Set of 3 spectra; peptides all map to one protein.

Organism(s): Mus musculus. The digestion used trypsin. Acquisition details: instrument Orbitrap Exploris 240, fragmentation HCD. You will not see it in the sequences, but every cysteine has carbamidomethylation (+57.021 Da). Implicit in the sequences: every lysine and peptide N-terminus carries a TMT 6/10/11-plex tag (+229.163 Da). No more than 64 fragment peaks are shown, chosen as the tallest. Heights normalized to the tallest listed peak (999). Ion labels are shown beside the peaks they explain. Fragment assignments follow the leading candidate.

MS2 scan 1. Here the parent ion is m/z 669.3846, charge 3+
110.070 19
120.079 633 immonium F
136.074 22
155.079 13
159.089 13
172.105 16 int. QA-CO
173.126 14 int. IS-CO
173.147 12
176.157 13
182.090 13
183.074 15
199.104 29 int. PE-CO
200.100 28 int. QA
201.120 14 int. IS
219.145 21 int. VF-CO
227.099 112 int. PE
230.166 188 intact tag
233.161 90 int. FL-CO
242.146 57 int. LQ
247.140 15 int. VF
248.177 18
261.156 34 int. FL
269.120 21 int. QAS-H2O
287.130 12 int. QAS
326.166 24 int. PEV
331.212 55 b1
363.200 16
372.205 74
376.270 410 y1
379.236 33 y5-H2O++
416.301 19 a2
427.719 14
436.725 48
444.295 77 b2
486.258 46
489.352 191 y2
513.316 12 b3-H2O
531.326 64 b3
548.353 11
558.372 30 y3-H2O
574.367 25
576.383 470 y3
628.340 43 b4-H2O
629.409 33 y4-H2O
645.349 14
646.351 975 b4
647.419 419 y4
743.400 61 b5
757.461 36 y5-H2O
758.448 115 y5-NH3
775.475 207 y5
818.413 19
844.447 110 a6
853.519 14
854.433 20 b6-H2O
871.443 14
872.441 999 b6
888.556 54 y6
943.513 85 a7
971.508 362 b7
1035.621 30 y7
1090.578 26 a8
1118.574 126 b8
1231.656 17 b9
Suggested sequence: TISDPEVFLQASLK [0.99]

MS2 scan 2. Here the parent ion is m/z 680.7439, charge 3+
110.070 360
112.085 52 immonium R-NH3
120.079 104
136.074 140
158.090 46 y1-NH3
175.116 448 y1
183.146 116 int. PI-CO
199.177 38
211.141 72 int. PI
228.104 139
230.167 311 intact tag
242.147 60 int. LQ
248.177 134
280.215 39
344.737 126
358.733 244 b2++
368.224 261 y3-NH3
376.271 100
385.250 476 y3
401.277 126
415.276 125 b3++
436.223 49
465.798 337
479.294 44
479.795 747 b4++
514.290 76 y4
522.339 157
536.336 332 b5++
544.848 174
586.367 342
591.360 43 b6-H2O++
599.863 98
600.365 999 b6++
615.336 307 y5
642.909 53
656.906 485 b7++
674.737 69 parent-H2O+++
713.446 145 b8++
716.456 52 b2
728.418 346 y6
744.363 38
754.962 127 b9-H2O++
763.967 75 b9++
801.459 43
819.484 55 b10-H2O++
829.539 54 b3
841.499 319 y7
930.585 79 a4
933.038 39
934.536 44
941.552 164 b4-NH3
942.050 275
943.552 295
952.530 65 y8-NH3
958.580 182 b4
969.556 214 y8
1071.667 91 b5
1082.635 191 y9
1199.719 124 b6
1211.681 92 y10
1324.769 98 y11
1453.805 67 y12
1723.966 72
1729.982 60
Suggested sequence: KELELQILTEPIR [0.99]

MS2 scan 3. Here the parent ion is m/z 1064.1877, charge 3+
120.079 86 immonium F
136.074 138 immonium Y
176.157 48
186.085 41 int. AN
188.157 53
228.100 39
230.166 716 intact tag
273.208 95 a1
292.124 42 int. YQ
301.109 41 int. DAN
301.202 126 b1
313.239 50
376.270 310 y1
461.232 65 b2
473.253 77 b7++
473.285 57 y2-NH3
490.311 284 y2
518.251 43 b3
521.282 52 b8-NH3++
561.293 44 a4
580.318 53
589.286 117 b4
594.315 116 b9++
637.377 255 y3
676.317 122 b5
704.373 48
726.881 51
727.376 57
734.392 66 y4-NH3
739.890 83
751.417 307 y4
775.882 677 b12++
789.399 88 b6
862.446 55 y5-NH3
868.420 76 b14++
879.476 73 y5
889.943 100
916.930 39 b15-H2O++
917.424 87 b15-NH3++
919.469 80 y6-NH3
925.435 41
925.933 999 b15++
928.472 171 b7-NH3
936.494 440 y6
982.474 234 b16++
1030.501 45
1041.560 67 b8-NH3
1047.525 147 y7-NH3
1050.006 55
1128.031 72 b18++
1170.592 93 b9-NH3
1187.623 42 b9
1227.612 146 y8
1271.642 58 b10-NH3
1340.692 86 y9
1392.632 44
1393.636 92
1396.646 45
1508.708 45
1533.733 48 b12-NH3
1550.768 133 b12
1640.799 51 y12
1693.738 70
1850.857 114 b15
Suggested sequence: ACGASLRLETFDANDLYQGQNFNK [0.99]

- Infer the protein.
  Rho guanine nucleotide exchange factor 7 (Arhgef7, Q9ES28).

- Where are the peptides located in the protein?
  TISDPEVFLQASLK (23-36), ACGASLRLETFDANDLYQGQNFNK (76-99), KELELQILTEPIR (434-446).

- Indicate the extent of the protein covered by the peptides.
  51 of its 862 residues (6%).